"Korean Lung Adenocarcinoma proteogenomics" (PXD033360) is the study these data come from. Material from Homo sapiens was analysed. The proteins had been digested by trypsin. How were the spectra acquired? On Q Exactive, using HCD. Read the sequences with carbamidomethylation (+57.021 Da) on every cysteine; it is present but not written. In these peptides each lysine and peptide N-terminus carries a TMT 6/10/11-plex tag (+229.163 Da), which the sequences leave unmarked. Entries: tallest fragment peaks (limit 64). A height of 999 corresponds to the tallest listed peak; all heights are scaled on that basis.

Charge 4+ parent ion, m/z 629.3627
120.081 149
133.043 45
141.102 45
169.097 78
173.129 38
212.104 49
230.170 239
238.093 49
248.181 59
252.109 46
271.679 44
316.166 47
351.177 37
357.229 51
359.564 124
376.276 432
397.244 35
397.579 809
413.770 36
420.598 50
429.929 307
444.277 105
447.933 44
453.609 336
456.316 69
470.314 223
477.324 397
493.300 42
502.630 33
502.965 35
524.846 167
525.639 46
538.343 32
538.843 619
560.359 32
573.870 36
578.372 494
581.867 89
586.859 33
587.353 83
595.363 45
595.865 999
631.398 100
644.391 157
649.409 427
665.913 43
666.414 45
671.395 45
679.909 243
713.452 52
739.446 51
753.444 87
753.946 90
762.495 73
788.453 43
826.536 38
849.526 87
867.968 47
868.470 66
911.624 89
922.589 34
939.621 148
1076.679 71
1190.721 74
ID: VRVELLHNPAFCSLATTK (near certain)
PTMs: only the fixed ones | Calculated mass: 2513.4194 Da | Precursor error: +0.9 ppm | Explained intensity: 87% | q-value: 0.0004 | Taxon: Homo sapiens | Measured neutral mass: 2513.422 Da
Fragment matches:
120.081 149 immonium F
133.043 45 immonium C(cam)
141.102 45 int. PA-28
169.097 78 int. PA
173.129 38 unknown
212.104 49 int. NP
230.170 239 intact tag
238.093 49 unknown
248.181 59 unknown
252.109 46 int. HN
271.679 44 unknown
316.166 47 int. PAF
351.177 37 unknown
357.229 51 b4^2+
359.564 124 b7^3+
376.276 432 y1
397.244 35 unknown
397.579 809 b8^3+
413.770 36 b5^2+
420.598 50 unknown
429.929 307 b9^3+
444.277 105 unknown
447.933 44 unknown
453.609 336 b10^3+
456.316 69 unknown
470.314 223 b6^2+
477.324 397 y2
493.300 42 unknown
502.630 33 b11^3+
502.965 35 b11^3+ isotope
524.846 167 unknown
525.639 46 unknown
538.343 32 unknown
538.843 619 b7^2+
560.359 32 y3-18
573.870 36 unknown
578.372 494 y3
581.867 89 unknown
586.859 33 b8-18^2+
587.353 83 b8-17^2+
595.363 45 unknown
595.865 999 b8^2+
631.398 100 y4-18
644.391 157 b9^2+
649.409 427 y4
665.913 43 unknown
666.414 45 unknown
671.395 45 b10-17^2+
679.909 243 b10^2+
713.452 52 b4
739.446 51 unknown
753.444 87 b11^2+
753.946 90 b11^2+ isotope
762.495 73 y5
788.453 43 unknown
826.536 38 b5
849.526 87 y6
867.968 47 b13-18^2+
868.470 66 b13-17^2+
911.624 89 a6
922.589 34 b6-17
939.621 148 b6
1076.679 71 b7
1190.721 74 b8